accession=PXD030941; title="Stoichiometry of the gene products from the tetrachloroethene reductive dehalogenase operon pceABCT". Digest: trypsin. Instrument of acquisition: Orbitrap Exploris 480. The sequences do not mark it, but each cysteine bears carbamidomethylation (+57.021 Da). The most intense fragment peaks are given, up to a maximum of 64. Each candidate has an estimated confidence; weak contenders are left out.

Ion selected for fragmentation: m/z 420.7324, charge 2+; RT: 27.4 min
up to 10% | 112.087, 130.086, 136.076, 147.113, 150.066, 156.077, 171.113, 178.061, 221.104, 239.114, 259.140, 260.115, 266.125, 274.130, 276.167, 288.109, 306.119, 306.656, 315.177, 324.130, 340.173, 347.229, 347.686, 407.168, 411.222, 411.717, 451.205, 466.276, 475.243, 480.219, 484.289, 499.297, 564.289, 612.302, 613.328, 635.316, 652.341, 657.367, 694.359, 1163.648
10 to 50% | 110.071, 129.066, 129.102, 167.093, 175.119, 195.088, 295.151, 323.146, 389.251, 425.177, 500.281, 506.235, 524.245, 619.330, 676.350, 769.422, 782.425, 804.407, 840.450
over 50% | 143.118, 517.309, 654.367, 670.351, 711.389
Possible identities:
  AVGEHTVK	99%
Formula: C36H61N11O12
Monoisotopic mass: 839.4501 Da
Precursor error: +0.2 ppm
Intensity explained: 32%
Backbone bonds with an ion: 6 of 7
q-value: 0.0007
Neutral mass: 839.450 Da
Order not fixed by the main ion series: T6-V7
Ion assignments: immonium H at 110.071, y1-H2O at 129.102, y1-NH3 at 130.086, a2 at 143.118, y1 at 147.113, b2 at 171.113, internal GEH-H2O at 306.119, internal GEH at 324.130, y3 at 347.229, internal GEHT at 425.177, y4-H2O at 466.276, y4 at 484.289, y5 at 613.328, y6-H2O at 652.341, y6 at 670.351, b7-H2O at 676.350, b7 at 694.359, y7 at 769.422